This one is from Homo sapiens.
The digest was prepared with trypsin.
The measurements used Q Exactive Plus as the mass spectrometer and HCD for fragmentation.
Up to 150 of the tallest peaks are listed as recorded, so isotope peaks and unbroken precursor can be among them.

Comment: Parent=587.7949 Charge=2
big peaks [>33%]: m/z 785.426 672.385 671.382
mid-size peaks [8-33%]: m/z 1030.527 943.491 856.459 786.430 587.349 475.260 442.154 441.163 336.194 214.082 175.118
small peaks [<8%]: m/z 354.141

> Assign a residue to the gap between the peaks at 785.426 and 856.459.
The step is 71.033; alanine (A) has residue mass 71.037 and matches it.

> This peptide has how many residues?
Number of residues: 12.

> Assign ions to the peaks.
175.118: y1+ +R
475.260: y4+ +NSV
671.382: y6+ +PV
336.194: y6++
785.426: y7+ +N
856.459: y8+ +A
943.491: y9+ +S
1030.527: y10+ +S
214.082: b3-H2O+
672.385: y6+ isotope
786.430: y7+ isotope

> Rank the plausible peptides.
GSSSANPVNSVR
Assignment confidence: confident, 99%